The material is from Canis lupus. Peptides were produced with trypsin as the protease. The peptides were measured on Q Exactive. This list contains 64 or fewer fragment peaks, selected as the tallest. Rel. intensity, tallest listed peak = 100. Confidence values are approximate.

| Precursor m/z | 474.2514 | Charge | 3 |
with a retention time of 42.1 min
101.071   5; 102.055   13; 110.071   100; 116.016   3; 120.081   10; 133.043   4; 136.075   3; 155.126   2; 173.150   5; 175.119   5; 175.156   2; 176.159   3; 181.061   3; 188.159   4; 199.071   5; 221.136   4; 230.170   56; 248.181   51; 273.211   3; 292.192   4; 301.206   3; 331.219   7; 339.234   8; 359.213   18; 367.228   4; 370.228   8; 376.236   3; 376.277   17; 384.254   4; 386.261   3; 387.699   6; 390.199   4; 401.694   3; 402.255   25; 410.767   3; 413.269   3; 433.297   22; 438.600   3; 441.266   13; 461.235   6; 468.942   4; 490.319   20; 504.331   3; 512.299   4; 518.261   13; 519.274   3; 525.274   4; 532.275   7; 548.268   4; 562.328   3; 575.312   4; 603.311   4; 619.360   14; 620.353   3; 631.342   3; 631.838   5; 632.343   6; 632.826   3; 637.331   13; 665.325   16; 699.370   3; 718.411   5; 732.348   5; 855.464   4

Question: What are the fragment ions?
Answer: immonium H = 110.07, tag ion = 230.17, y2 = 433.30, y3 = 490.32, y1 = 376.28, b4 = 665.33, y4 = 619.36, b3 = 518.26, immonium E = 102.06, a4 = 637.33, immonium F = 120.08, b2 = 461.24, immonium C(cam) = 133.04, b1 = 390.20, b5++ = 401.69

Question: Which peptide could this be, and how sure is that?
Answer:
#1 (+229.16)-C(+57.02)AGFHEGGK(+229.16) [99%]

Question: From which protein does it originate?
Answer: Coagulation factor IX (F9, P19540), residues 387 to 395.

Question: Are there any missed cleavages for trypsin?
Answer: The peptide contains none.

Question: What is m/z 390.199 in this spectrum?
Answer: Peak at m/z 390.199, assigned b1: the first residue (C), charge 1+.

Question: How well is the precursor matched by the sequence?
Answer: The expected m/z is 474.2518, making the error -0.8 ppm.